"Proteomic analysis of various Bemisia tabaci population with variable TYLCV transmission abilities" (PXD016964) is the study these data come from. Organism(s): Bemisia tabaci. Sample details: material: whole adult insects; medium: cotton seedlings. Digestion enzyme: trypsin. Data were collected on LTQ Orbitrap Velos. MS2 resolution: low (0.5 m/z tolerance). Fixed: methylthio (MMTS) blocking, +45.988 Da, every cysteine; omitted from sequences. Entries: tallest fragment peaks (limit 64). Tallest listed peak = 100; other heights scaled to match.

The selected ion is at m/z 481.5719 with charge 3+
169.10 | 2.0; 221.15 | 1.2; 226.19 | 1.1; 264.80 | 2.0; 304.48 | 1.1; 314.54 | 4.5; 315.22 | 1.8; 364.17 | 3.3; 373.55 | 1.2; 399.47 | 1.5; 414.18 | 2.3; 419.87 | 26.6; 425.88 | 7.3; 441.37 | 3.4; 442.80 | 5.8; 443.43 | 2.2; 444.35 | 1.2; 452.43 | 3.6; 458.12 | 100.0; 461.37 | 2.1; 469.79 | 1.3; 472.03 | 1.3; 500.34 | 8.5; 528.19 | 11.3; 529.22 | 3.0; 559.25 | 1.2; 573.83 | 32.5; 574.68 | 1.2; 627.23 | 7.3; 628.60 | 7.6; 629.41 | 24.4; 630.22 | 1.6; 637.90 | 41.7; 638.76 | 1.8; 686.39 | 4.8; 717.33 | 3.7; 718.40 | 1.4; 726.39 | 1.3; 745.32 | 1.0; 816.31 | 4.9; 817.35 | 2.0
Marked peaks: 528.19 y4, 627.23 y5 +V, 726.39 y6 +V, 364.17 y6++, 442.80 y8++ +SA, 500.34 y9++ +D, 573.83 y10++ +F, 637.90 y11++ +Q, 686.39 y12++ +P, 169.10 b2 +AP, 717.33 b7, 816.31 b8 +V, 419.87 y11-H2O+++ or y11-NH3+++, 458.12 b9++ or y12+++, 529.22 y4 isotope, 718.40 b7 isotope, 817.35 b8 isotope
Plausible peptides:
* APQFDSAVVSHER (99%)
PTMs: none
Chemical formula: C62H95N19O21
Precursor mass error: -0.8 ppm
Intensity explained: 77%
Bond coverage: 8 of 12
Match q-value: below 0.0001
Order taken from the database: S6-A7, S10-R13